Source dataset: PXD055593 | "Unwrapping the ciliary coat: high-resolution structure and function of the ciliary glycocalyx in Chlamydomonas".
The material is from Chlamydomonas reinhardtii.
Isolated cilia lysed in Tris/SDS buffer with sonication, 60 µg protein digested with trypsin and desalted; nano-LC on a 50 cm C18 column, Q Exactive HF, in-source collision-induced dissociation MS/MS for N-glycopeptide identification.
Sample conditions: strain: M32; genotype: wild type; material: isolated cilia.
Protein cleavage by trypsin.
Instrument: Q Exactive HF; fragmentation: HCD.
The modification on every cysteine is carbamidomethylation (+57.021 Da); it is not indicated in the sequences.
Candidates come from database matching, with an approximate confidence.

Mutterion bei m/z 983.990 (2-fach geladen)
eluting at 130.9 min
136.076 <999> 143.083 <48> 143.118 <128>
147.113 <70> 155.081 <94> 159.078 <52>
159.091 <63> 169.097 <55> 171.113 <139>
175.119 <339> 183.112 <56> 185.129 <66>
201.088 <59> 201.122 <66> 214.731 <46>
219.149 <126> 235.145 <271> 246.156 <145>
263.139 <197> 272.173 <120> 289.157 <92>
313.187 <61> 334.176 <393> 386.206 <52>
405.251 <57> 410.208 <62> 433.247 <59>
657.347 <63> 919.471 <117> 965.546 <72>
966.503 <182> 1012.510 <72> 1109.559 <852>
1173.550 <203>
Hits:
* AVYVFVDPPSM(+15.99)QELEAR - strong
Backbone bonds with an ion: 6 of 16
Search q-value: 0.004
Source protein: Guanylate kinase 1 (CHLRE_08g377350v5, A0A2K3DHS7)
Residues the ladder does not order: A1-V2, F5-D7, P8-E15
Annotation:
Imm-Y: 136.076
y10-CH4SO: 1109.559
b3: 334.176
y1: 175.119
int. VY-CO: 235.145
y10: 1173.550
int. VY: 263.139
y2: 246.156
b2: 171.113
a2: 143.118
y9-CH4SO: 1012.510
int. YVF: 410.208
b4: 433.247
int. EA: 201.088
a4: 405.251